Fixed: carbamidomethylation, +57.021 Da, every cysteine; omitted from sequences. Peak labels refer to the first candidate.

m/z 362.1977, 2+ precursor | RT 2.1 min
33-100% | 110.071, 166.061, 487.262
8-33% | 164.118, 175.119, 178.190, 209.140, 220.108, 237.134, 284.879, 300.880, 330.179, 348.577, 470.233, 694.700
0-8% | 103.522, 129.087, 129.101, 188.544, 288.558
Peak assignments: [(110.07, "H immonium"), (175.12, "y1"), (209.14, "a2"), (237.13, "b2"), (470.23, "y5-NH3"), (487.26, "y5")]
Peptide call: VHSPGAR
Match probability: 75%

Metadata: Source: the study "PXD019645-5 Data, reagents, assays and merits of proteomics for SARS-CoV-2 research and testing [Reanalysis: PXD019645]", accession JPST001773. Digest: trypsin. These spectra were measured on Orbitrap Fusion Lumos.